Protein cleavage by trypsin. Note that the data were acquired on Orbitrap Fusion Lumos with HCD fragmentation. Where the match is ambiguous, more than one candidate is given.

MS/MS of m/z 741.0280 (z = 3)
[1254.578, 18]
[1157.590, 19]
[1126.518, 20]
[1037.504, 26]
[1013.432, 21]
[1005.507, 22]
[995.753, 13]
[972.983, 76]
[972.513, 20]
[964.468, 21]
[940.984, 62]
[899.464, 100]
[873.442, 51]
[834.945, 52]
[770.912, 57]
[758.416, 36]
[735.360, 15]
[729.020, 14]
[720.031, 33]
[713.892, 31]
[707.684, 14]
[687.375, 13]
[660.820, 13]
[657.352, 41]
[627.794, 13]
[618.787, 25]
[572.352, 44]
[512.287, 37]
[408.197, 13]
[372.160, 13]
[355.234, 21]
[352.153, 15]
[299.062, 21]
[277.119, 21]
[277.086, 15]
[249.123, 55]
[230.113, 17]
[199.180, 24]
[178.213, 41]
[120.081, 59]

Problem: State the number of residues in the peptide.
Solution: Residues: 19.

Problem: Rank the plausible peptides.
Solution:
#1 FEM[Oxidation]EQNLRQGVDADINGLR 99%

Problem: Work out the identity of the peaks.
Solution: imm(F) 120.081, a2 249.123, internal-EM[Oxidation] 277.086, b2 277.119, y5 572.352, y12++ 657.352, y6 687.375, y13++ 713.892, y7 758.416, y14++ 770.912, y15++ 834.945, y8 873.442, y16++ 899.464, y17-CH4SO++ 940.984, y17-NH3++ 964.468, y9 972.513, y17++ 972.983, y18-CH4SO++ 1005.507, y18++ 1037.504, y11 1157.590

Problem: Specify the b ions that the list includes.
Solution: b2.